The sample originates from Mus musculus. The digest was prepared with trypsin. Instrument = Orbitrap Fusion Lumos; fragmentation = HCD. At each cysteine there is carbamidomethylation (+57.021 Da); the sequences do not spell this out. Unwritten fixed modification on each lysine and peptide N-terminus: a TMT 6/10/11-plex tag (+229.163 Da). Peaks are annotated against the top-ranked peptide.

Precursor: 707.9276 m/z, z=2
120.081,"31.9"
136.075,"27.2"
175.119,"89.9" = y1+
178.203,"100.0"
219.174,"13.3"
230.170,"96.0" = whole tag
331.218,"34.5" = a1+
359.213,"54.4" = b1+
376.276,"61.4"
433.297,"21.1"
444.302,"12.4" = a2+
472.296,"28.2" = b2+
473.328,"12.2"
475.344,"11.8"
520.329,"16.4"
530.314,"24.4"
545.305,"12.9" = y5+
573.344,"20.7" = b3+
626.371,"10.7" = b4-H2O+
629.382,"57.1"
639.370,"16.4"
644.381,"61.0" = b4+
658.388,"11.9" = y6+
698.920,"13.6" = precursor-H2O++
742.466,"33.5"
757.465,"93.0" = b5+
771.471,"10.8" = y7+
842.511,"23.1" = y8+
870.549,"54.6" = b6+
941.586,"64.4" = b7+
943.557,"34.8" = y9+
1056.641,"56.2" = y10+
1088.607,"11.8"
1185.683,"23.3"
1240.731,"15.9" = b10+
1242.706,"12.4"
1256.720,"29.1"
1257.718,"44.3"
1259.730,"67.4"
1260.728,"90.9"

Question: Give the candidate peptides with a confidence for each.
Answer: ELTALLAIADR (99%)

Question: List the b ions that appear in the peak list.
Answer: b1, b2, b3, b4, b5, b6, b7 and b10.